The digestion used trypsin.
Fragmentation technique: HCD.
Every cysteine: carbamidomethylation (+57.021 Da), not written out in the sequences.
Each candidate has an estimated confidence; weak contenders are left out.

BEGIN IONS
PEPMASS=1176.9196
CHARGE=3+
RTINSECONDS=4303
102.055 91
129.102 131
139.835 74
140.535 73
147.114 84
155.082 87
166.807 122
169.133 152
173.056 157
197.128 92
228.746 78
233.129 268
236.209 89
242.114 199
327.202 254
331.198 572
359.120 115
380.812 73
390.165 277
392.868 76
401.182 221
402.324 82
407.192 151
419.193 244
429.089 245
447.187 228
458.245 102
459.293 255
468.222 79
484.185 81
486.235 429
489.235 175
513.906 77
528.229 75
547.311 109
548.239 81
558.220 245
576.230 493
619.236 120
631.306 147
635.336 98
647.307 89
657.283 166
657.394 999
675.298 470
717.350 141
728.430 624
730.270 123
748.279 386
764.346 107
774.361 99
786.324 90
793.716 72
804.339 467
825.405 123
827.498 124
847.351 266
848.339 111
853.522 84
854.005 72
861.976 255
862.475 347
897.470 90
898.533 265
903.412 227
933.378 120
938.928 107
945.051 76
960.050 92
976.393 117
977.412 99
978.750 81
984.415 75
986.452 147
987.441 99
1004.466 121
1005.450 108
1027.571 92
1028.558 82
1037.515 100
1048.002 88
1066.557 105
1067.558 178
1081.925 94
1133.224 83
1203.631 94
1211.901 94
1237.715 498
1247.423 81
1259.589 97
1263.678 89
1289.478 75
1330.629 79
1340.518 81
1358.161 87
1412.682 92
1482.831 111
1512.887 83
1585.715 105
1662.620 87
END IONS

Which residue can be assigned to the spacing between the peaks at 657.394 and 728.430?
The spacing of 71.036 matches alanine (A), whose residue mass is 71.037.

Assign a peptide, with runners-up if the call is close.
(carb)-EEGPYEVEVTYDGVPVPGSPFPLEAVAPTKPSK (confident)

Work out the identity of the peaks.
147.114 -> y(1) +K | 331.198 -> y(3) +PS | 459.293 -> y(4) +K | 657.394 -> y(6) +PT | 728.430 -> y(7) +A | 827.498 -> y(8) +V | 898.533 -> y(9) +A | 1027.571 -> y(10) +E | 1237.715 -> y(12) +PL | 861.976 -> y(17)^2 | 173.056 -> b(1) +(carb)-E | 359.120 -> b(3) +EG | 619.236 -> b(5) +PY | 748.279 -> b(6) +E | 847.351 -> b(7) +V | 976.393 -> b(8) +E | 129.102 -> y(1)-H2O | 730.270 -> b(6)-H2O | 242.114 -> internal PGS | 327.202 -> internal PTK | 390.165 -> internal PYE | 447.187 -> internal EGPY | 486.235 -> internal PGSPF | 489.235 -> internal PYEV | 717.350 -> internal PYEVEV | 102.055 -> immonium E | 862.475 -> y(17)^2 M+1

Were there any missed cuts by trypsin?
None were missed.

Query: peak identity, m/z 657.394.
m/z 657.394 is due to y(6), that is, the last 6 residues (PTKPSK), charge 1+.